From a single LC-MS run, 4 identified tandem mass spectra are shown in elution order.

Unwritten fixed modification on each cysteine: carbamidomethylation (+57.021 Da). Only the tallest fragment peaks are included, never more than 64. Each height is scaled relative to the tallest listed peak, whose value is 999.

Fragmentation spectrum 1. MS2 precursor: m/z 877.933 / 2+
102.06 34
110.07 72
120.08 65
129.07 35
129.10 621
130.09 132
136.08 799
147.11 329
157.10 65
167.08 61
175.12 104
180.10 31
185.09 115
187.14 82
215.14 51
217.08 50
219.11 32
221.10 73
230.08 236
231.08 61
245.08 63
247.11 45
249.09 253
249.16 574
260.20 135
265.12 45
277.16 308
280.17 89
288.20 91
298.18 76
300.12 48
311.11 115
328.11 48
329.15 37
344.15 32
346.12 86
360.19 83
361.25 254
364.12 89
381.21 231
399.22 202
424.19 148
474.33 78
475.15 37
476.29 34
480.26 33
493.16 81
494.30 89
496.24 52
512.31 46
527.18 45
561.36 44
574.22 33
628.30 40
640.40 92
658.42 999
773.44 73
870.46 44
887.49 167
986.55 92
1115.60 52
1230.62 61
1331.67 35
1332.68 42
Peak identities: {"y1 +K": 147.11, "y2 +I": 260.20, "y3 +T": 361.25, "y4 +L": 474.33, "y5 +S": 561.36, "y6 +P": 658.42, "y7 +D": 773.44, "y8 +N": 887.49, "y9 +V": 986.55, "y10 +E": 1115.60, "y11 +D": 1230.62, "y12 +T": 1331.67, "b2 +LY": 277.16, "b3 +M[+15.9949]": 424.19, "y1-H2O": 129.10, "y1-NH3": 130.09, "y6-H2O": 640.40, "y8-NH3": 870.46, "b3-CH4SO": 360.19, "a2": 249.16, "int(PS-CO)": 157.10, "int(PS-H2O)": 167.08, "int(PS)": 185.09, "int(LT-CO)": 187.14, "int(LT)": 215.14, "int(TD)": 217.08, "int(M[+15.9949]T-CO)": 221.10, "int(M[+15.9949]T-H2O)": 231.08, "int(DE)": 245.08, "int(M[+15.9949]T)": 249.09, "int(PSL-H2O)": 280.17, "int(PSL)": 298.18, "int(DPS)": 300.12, "int(YM[+15.9949])": 311.11, "int(TDE-H2O)": 328.11, "int(VND)": 329.15, "int(DEV)": 344.15, "int(TDE)": 346.12, "int(M[+15.9949]TD)": 364.12, "int(PSLT)": 399.22, "int(M[+15.9949]TDE)": 493.16, "int(PSLTI)": 512.31, "int(YM[+15.9949]TD)": 527.18, "immonium E": 102.06, "immonium Y": 136.08, "y12 isotope": 1332.68}
Ranked matches:
1) LYM[+15.9949]TDEVNDPSLTIK (high)
Intensity explained: 84% | Cleavages seen: 13 of 14 | Protein match: Cytochrome c oxidase subunit 2 (MT-CO2, P00403) | Protein's organism: Homo sapiens | Measured neutral mass: 1753.851 Da

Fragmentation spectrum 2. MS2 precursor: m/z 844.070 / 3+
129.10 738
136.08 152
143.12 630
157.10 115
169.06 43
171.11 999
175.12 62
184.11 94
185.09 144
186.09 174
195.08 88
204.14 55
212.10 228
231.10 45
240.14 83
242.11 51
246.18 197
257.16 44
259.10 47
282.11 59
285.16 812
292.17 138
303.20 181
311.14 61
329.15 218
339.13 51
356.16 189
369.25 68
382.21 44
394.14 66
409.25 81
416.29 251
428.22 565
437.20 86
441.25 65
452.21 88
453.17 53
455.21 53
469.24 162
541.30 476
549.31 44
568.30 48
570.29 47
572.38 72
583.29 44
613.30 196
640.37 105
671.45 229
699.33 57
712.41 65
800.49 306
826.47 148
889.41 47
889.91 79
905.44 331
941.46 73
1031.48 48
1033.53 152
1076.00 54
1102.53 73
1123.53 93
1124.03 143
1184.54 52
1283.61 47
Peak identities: {"y2 +KV": 246.18, "y3 +Y": 409.25, "y5 +GM[+15.9949]": 613.30, "y8 +RGD": 941.46, "y10 +QD": 1184.54, "y11 +V": 1283.61, "y15²⁺": 889.41, "y18²⁺ +GNL": 1031.48, "y20²⁺ +PS": 1123.53, "b2 +VA": 171.11, "b3 +N": 285.16, "b4 +P": 382.21, "b5 +S": 469.24, "y5-CH4SO": 549.31, "y6-NH3²⁺": 356.16, "b5-NH3": 452.21, "a2": 143.12, "a3": 257.16, "a5": 441.25, "int(PSG)": 242.11, "int(SGN)": 259.10, "int(PSGNLT)": 570.29, "immonium Y": 136.08, "y15²⁺ isotope": 889.91, "y20²⁺ isotope": 1124.03}
Ranked matches:
1) VANPSGNLTETYVQDRGDGM[+15.9949]YKV (high)
Intensity explained: 43% | Cleavages seen: 11 of 22 | Protein match: Filamin-A (FLNA, P21333) | Protein's organism: Homo sapiens | Measured neutral mass: 2529.188 Da

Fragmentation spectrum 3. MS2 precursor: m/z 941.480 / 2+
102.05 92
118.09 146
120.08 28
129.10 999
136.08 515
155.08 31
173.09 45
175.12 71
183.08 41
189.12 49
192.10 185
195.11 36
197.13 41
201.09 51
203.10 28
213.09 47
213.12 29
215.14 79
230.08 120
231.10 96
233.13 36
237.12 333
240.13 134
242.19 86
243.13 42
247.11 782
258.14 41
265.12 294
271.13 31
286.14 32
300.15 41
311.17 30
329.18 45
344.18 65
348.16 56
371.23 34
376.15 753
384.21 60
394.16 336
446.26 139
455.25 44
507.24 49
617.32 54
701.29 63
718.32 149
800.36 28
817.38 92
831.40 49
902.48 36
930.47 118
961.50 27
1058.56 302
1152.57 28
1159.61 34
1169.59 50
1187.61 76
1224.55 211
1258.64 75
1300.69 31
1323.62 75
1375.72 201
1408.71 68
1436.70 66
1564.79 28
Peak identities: {"y1 +V": 118.09, "y2 +A": 189.12, "y4 +KE": 446.26, "y8": 902.48, "y12": 1375.72, "b2 +YT": 265.12, "b3 +E": 394.16, "b4 +L": 507.24, "b10": 1224.55, "b11 +V": 1323.62, "b12 +L": 1436.70, "b13 +K": 1564.79, "y3-H2O": 300.15, "b2-H2O": 247.11, "b3-H2O": 376.15, "a2": 237.12, "a12": 1408.71, "int(EA-CO)": 173.09, "int(EA-H2O)": 183.08, "int(EA)": 201.09, "int(TE-CO)": 203.10, "int(TE-H2O)": 213.09, "int(EL-CO)": 215.14, "int(TE)": 231.10, "int(KE-H2O)": 240.13, "int(LK)": 242.19, "int(EL)": 243.13, "int(KE)": 258.14, "int(KEA-H2O)": 311.17, "int(KEA)": 329.18, "int(TEL)": 344.18, "int(LKE)": 371.23, "int(PYGRED)": 718.32, "immonium E": 102.05, "immonium Y": 136.08}
Ranked matches:
1) YTELPYGREDVLKEAV (high)
Intensity explained: 65% | Cleavages seen: 10 of 15 | Protein match: Cathepsin S (CTSS, P25774) | Protein's organism: Homo sapiens | Measured neutral mass: 1880.945 Da

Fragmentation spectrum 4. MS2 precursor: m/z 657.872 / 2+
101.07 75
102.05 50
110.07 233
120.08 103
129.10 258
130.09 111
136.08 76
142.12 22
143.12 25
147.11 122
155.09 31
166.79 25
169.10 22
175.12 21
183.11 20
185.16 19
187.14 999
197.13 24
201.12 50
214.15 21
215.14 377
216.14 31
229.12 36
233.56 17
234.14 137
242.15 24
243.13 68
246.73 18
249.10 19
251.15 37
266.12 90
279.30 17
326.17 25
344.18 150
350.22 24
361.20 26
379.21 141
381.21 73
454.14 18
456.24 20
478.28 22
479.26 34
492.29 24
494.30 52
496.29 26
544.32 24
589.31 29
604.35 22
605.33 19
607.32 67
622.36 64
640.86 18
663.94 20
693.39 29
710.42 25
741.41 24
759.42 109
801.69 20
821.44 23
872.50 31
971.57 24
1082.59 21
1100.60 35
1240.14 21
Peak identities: {"y1 +K": 147.11, "y2 +S": 234.14, "y3 +F": 381.21, "y4 +I": 494.30, "y5 +Q": 622.36, "y6 +H": 759.42, "y7 +L": 872.50, "y8 +V": 971.57, "y9 +E": 1100.60, "b2 +TL": 215.14, "b3 +E": 344.18, "b6 +VLH": 693.39, "b7 +Q": 821.44, "y1-H2O": 129.10, "y1-NH3": 130.09, "y2-H2O": 216.14, "y5-H2O": 604.35, "y5-NH3": 605.33, "y6-H2O": 741.41, "y9-H2O": 1082.59, "b2-H2O": 197.13, "b3-H2O": 326.17, "a2": 187.14, "int(EV-CO)": 201.12, "int(QI-CO)": 214.15, "int(EV)": 229.12, "int(QI)": 242.15, "int(LE)": 243.13, "int(LH)": 251.15, "int(HQ)": 266.12, "int(VLH)": 350.22, "int(LHQ)": 379.21, "int(VLHQ)": 478.28, "int(EVLH)": 479.26, "int(LHQI)": 492.29, "immonium Q": 101.07, "immonium E": 102.05, "immonium H": 110.07, "immonium F": 120.08}
Ranked matches:
1) TLEVLHQIFSK (high)
Intensity explained: 85% | Cleavages seen: 9 of 10 | Protein match: Polypyrimidine tract-binding protein 3 (PTBP3, O95758) | Protein's organism: Homo sapiens | Measured neutral mass: 1313.729 Da

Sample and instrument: The sample is from Homo sapiens. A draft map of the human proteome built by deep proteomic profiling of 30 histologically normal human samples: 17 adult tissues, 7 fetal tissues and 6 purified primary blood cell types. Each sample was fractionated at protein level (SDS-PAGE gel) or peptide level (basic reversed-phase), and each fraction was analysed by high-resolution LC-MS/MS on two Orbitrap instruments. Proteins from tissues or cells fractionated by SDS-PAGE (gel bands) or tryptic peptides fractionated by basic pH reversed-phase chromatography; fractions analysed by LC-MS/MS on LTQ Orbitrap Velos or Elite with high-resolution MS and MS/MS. Fragmentation = HCD.